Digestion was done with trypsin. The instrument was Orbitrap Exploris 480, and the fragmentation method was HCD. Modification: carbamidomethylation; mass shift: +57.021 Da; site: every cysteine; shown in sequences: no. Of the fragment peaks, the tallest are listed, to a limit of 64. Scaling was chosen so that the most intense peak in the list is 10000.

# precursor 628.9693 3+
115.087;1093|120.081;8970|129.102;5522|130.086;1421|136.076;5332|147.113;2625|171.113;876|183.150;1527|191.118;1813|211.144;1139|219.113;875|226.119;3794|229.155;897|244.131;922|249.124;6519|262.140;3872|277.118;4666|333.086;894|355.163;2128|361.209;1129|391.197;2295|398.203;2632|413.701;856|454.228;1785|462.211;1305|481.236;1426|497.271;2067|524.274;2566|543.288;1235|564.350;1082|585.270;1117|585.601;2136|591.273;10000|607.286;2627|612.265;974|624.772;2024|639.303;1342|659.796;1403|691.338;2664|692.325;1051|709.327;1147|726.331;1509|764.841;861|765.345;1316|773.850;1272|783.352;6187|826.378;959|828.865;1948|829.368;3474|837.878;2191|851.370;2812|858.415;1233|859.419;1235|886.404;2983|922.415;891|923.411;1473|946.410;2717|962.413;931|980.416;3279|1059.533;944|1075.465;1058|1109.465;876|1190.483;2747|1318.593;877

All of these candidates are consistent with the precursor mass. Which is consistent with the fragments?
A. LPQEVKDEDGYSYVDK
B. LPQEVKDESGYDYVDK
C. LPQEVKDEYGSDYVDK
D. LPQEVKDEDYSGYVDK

LPQEVKDEYGSDYVDK, candidate C. The b and y ion matches total 14 for A, 15 for B, 17 for C and 14 for D.

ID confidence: 0.99
Peak assignments: 147.113 is y(1); 262.140 is y(2); 361.209 is y(3); 524.274 is y(4); 639.303 is y(5); 726.331 is y(6); 783.352 is y(7); 946.410 is y(8); 1075.465 is y(9); 1190.483 is y(10); 1318.593 is y(11); 659.796 is y(11)^2; 709.327 is y(12)^2; 773.850 is y(13)^2; 837.878 is y(14)^2; 886.404 is y(15)^2; 591.273 is y(15)^3; 211.144 is b(2); 129.102 is y(1)-H2O; 130.086 is y(1)-NH3; 244.131 is y(2)-H2O; 765.345 is y(7)-H2O; 764.841 is y(13)-H2O^2; 828.865 is y(14)-H2O^2; 829.368 is y(14)-NH3^2; 183.150 is a(2); 355.163 is internal-PQE; 454.228 is internal-PQEV; 136.076 is Y immonium